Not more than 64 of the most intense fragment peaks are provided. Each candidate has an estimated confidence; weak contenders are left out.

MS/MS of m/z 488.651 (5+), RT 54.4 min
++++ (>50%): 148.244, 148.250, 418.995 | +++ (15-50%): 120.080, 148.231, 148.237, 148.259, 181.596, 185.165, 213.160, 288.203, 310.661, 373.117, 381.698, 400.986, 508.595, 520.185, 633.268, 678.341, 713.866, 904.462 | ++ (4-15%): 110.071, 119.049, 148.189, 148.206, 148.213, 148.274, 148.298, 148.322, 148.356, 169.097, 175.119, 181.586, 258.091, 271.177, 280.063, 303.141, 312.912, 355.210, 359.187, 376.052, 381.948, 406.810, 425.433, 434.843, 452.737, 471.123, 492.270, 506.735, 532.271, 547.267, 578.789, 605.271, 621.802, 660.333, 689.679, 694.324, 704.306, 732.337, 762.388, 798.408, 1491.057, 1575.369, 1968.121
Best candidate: LVPC[Carbamidomethyl]DFIAPAISHNPLSDHHAK
Probability: 0.99
PTMs: carbamidomethylation on C4 | Molecular formula: C109H167N31O31S | Theoretical neutral mass: 2438.2165 Da | Bonds covered: 11 of 21 | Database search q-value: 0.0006 | Precursor neutral mass: 2438.219 Da | Order taken from the database: L1-V2, P3-F6, S12-N14, P15-L16, S17-D18, H20-K22
Assigned peaks: 110.071: immonium H; 120.080: immonium F; 185.165: a2; 213.160: b2; 355.210: y3; 373.117: internal PC[Carbamidomethyl]D; 452.737: y8^2; 492.270: y4; 508.595: y14^3; 520.185: internal PC[Carbamidomethyl]DF; 532.271: y15^3; 621.802: y11^2; 633.268: internal PC[Carbamidomethyl]DFI; 678.341: y12^2; 694.324: y6; 704.306: internal PC[Carbamidomethyl]DFIA; 713.866: y13^2; 732.337: b6; 762.388: y14^2; 904.462: y8

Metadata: Proteins were subjected to digestion with trypsin. Instrument | Orbitrap Eclipse.